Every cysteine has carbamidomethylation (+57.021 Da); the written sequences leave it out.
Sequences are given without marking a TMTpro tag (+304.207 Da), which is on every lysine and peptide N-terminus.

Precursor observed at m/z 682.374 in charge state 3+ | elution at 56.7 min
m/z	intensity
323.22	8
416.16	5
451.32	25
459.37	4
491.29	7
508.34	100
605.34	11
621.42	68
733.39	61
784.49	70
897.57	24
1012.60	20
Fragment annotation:
451.32	y1 +K
508.34	y2 +G
621.42	y3 +I
784.49	y4 +Y
897.57	y5 +L
1012.60	y6 +D
491.29	b1 +W
605.34	b2 +N
733.39	b3 +Q
416.16	HYD internal
Likeliest peptide: WNQHYDLYIGK (99%)
PTMs: only the fixed ones; Elemental formula: C84[13C]14H143N19[15N]4O24; Matched intensity: 97%; Bond coverage: 9 of 10; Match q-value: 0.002; Species: Homo sapiens; Neutral mass: 2044.100 Da

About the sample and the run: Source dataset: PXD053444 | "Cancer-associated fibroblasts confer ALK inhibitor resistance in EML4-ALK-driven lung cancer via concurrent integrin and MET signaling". Source species: Homo sapiens. The sample: run type: fraction series; extract: whole proteome (no phospho-enrichment); tmt channels: vehicle (DMSO) or ALK inhibitor (AL1), monoculture or coculture with fibroblasts, 4 replicates each; fraction: 21. Cleaved with trypsin. Instrument: Q Exactive.